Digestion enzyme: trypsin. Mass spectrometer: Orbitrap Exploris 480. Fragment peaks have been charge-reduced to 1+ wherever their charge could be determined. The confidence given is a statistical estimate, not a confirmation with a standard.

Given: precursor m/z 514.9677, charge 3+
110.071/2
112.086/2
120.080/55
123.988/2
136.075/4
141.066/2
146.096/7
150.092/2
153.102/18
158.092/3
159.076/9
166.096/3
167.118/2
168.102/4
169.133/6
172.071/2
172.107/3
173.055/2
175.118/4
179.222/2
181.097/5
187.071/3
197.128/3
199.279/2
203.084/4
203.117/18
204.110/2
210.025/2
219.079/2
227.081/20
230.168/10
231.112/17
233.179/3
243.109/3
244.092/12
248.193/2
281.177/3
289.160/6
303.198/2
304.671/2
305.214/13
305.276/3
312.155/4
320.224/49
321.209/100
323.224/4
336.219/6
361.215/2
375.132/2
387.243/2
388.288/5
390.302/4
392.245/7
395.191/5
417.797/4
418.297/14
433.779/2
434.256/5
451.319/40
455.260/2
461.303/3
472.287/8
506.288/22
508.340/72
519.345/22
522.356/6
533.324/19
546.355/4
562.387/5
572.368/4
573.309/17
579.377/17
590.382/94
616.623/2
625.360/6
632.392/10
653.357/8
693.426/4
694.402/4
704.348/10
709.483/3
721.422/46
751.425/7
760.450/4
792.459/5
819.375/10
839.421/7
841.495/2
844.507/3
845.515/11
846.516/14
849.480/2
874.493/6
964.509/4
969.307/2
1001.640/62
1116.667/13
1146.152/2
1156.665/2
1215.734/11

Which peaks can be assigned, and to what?
451.32: y1
508.34: y2
579.38: y3
694.40: y4
751.43: y5
418.30: b1
519.35: b2
590.38: b3
721.42: b4
792.46: b5
849.48: b6
964.51: b7
572.37: b3-H2O
390.30: a1
562.39: a3
693.43: a4
244.09: internal-AGD
375.13: internal-MAGD
305.21: cleaved tag

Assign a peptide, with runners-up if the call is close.
[TMTpro]-LTAMAGDAGK[TMTpro]
Estimated confidence: fairly confident